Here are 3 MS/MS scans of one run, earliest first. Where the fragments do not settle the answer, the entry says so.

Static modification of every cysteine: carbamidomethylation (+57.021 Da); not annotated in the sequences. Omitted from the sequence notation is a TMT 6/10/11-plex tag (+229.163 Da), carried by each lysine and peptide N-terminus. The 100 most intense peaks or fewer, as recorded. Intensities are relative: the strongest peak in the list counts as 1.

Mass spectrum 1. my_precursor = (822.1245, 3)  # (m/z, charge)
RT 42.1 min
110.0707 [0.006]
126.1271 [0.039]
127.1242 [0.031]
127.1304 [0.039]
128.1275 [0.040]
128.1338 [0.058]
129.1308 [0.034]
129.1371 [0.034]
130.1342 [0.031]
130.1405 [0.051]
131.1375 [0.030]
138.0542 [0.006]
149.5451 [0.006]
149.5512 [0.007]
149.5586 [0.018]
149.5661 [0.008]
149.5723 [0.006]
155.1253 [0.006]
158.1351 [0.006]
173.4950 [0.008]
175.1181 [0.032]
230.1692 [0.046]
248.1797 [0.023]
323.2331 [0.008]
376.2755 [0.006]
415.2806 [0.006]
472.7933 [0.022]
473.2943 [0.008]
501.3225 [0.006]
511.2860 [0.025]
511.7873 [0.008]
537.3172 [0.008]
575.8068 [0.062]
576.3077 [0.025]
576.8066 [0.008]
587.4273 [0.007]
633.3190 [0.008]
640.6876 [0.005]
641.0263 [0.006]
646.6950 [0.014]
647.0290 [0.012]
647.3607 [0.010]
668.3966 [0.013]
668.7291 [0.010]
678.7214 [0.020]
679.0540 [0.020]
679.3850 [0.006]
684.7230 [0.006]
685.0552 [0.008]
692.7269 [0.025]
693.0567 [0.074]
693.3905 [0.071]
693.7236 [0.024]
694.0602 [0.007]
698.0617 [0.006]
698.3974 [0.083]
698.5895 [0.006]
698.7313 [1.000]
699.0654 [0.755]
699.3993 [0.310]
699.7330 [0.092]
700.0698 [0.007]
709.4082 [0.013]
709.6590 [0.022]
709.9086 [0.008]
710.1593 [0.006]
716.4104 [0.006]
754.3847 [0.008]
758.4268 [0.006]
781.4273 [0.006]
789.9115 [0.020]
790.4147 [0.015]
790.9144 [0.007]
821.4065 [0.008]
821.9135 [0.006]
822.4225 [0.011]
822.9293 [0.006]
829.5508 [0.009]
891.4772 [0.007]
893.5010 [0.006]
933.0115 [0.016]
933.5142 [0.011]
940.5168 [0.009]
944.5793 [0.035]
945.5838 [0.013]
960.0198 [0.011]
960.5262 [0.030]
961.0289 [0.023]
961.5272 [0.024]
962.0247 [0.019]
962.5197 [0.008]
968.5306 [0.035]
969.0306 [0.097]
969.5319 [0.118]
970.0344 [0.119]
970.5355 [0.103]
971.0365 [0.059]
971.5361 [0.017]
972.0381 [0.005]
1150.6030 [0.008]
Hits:
* VHFPLVPENEEDPSLKR: 0.60
Ion assignments: 110.0707 [H immonium]; 126.1271 [tag reporter]; 127.1242 [tag reporter]; 127.1304 [tag reporter]; 128.1275 [tag reporter]; 128.1338 [tag reporter]; 129.1308 [tag reporter]; 129.1371 [tag reporter]; 130.1342 [tag reporter]; 130.1405 [tag reporter]; 131.1375 [tag reporter]; 175.1181 [y1]; 230.1692 [whole tag]; 323.2331 [y3^2]; 415.2806 [y5^2]; 472.7933 [y6^2]; 473.2943 [y6^2 M+1]; 537.3172 [y7^2]; 829.5508 [y5]; 944.5793 [y6]; 945.5838 [y6 M+1]

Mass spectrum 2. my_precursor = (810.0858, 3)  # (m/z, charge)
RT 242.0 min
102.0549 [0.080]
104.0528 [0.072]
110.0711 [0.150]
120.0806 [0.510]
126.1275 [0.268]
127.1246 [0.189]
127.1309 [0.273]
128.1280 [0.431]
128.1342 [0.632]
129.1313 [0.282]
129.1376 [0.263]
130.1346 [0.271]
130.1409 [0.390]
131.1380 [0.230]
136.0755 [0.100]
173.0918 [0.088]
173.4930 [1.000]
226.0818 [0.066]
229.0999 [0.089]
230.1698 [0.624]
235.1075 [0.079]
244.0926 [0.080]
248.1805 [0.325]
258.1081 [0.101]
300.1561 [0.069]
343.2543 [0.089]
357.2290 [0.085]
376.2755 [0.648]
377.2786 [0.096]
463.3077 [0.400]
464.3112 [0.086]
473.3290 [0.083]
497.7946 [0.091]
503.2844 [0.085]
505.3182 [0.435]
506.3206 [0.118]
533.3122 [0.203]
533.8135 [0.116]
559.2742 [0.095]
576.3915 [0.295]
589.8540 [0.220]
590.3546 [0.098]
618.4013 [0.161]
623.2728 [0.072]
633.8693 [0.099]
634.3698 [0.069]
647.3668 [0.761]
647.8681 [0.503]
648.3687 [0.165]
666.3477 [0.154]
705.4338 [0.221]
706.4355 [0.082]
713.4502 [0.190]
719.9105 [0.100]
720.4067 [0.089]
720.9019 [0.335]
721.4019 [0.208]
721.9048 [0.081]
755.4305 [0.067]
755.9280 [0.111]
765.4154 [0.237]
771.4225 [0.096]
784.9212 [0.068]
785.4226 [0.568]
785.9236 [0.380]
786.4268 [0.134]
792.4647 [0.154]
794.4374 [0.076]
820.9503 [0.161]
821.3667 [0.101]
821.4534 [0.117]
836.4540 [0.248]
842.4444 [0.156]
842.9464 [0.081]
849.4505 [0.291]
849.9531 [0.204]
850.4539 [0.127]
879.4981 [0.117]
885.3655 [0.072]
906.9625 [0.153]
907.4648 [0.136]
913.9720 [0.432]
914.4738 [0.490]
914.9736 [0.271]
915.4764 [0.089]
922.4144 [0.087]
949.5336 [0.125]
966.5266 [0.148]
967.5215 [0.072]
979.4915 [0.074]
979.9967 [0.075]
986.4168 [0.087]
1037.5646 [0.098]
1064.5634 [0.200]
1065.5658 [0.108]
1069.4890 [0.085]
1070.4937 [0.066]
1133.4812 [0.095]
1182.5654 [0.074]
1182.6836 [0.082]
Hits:
* MM[Oxidation]DFDTFLPMLQHISK: 0.55
* M[Oxidation]MDFDTFLPMLQHISK: 0.40
The doubt is over which residue is modified.
Ion assignments (best match): 104.0528 [M immonium]; 110.0711 [H immonium]; 120.0806 [F immonium]; 126.1275 [tag reporter]; 127.1246 [tag reporter]; 127.1309 [tag reporter]; 128.1280 [tag reporter]; 128.1342 [tag reporter]; 129.1313 [tag reporter]; 129.1376 [tag reporter]; 130.1346 [tag reporter]; 130.1409 [tag reporter]; 131.1380 [tag reporter]; 230.1698 [whole tag]; 357.2290 [y4^2]; 376.2755 [y1]; 377.2786 [y1 M+1]; 463.3077 [y2]; 464.3112 [y2 M+1]; 559.2742 [b3-CH4SO]; 576.3915 [y3]; 623.2728 [b3]; 713.4502 [y4]; 820.9503 [y12-H2O^2]; 821.3667 [b5-CH4SO]; 821.4534 [y12-H2O^2 M+1]; 885.3655 [b5]; 922.4144 [b6-CH4SO]; 986.4168 [b6]; 1069.4890 [b7-CH4SO]; 1070.4937 [b7-CH4SO M+1]; 1133.4812 [b7]; 1182.5654 [b8-CH4SO]; 1182.6836 [y8]

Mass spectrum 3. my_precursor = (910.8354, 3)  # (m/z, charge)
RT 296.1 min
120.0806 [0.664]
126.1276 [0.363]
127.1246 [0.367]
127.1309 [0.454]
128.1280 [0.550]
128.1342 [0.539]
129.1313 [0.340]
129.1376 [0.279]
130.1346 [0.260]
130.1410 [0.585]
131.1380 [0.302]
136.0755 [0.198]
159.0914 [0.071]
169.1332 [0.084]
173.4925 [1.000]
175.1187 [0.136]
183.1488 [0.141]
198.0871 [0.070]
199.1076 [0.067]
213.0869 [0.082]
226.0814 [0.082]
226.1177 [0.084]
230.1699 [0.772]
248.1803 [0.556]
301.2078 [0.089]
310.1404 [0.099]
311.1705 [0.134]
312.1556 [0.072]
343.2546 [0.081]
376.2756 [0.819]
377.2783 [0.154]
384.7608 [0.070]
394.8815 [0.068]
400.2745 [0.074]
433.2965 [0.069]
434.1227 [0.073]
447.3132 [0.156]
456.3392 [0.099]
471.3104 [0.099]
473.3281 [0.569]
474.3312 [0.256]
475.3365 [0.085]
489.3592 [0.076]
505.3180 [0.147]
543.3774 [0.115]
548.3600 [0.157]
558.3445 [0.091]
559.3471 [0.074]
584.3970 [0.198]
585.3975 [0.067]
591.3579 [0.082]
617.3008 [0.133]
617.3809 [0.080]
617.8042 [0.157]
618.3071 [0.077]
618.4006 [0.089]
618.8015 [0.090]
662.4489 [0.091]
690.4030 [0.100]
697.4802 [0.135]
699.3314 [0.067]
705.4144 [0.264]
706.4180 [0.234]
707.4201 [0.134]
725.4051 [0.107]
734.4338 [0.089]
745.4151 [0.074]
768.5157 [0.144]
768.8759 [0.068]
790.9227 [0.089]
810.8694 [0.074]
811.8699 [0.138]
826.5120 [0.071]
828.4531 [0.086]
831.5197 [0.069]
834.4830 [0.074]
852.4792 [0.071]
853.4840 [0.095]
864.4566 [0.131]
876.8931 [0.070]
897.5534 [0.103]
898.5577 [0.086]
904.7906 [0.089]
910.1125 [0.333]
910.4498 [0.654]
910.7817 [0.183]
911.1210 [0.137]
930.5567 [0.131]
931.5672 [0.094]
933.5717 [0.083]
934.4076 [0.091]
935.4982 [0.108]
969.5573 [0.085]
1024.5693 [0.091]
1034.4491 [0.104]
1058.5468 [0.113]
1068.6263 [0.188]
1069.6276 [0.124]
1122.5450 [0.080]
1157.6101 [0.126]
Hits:
* LIQLAEGNLNTLVTEM[Oxidation]NELLTR: 0.90
Intensity explained: 37% | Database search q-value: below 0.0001
Ion assignments: 126.1276 [tag reporter]; 127.1246 [tag reporter]; 127.1309 [tag reporter]; 128.1280 [tag reporter]; 128.1342 [tag reporter]; 129.1313 [tag reporter]; 129.1376 [tag reporter]; 130.1346 [tag reporter]; 130.1410 [tag reporter]; 131.1380 [tag reporter]; 175.1187 [y1]; 230.1699 [whole tag]; 343.2546 [b1]; 456.3392 [b2]; 584.3970 [b3]; 585.3975 [b3 M+1]; 697.4802 [b4]; 745.4151 [y6]; 768.5157 [b5]; 828.4531 [y7-CH4SO]; 897.5534 [b6]; 898.5577 [b6 M+1]; 1058.5468 [y9-CH4SO]; 1068.6263 [b8]; 1069.6276 [b8 M+1]; 1122.5450 [y9]; 1157.6101 [y10-CH4SO]

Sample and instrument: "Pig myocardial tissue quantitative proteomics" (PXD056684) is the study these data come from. Taxonomy: Sus scrofa domesticus. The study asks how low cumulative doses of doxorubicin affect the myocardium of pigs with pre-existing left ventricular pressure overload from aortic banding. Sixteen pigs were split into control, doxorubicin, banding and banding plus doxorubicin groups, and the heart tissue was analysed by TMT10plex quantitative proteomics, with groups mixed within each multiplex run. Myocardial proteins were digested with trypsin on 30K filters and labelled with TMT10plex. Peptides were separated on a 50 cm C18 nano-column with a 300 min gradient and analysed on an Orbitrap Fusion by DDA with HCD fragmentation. Conditions of this sample: strain: Large White; material: myocardial tissue. Proteins were subjected to digestion with trypsin. Mass spectrometer Orbitrap Fusion, fragmentation HCD.